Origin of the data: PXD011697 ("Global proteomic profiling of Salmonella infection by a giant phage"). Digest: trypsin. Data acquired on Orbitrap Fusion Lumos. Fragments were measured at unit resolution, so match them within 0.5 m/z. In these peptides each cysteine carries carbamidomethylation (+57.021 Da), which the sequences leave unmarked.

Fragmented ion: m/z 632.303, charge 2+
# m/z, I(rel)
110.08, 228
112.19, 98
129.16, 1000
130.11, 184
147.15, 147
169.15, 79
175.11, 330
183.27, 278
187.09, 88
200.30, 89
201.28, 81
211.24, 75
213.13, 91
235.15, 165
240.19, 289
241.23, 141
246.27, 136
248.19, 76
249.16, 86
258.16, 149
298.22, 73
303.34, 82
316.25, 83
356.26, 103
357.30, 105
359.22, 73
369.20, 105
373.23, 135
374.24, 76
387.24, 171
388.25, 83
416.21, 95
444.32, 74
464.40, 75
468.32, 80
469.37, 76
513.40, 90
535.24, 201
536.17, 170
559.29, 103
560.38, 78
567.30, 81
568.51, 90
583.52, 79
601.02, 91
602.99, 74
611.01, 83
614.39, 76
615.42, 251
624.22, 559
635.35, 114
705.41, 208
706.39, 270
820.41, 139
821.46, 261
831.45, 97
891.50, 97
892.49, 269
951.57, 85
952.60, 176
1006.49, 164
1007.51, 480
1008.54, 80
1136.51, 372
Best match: KEDADAVASAMR - secure, 99%
Theoretical neutral mass: 1262.5925 Da | Explained intensity: 28% | Bond coverage: 8 of 11 | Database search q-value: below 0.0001 | Order not fixed by the main ion series: A6-V7, S9-M11
Peak labels: y1+ 175.11, y4+ 464.40, y5+ 535.24, y7+ 705.41, y8+ 820.41, y9+ 891.50, y10+ 1006.49, y11++ 568.51, b2+ 258.16, b3+ 373.23, b5+ 559.29, y3-H2O+ 359.22, b2-H2O+ 240.19, b3-NH3+ 356.26, a4+ 416.21, p-NH3++ 624.22